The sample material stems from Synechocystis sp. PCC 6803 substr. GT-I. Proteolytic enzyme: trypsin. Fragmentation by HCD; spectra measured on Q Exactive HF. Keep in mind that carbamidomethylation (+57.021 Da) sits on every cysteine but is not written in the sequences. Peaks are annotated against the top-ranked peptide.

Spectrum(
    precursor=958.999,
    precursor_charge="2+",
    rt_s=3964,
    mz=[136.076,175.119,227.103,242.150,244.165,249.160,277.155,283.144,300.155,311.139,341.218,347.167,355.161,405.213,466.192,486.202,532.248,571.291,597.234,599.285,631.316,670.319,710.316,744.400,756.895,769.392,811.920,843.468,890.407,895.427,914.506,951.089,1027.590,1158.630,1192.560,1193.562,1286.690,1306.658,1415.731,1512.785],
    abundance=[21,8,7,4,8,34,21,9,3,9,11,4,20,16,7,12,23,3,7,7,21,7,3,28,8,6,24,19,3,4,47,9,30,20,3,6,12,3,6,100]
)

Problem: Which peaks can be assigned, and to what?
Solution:
175.119: y1
347.167: y3
532.248: y5
744.400: y7
843.468: y8
914.506: y9
1027.590: y10
1158.630: y11
1415.731: y13
1512.785: y14
756.895: y14^2+
277.155: b2
405.213: b3
890.407: b7
1286.690: b11
811.920: y15-H2O^2+
249.160: a2
227.103: PE internal
242.150: LQ internal
355.161: QPE internal
486.202: PEQM internal
599.285: PEQMI internal
670.319: PEQMIA internal
136.076: immonium Y

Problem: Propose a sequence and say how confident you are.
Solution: YLQPEQMIAVIVGQGDR
Posterior probability: 0.99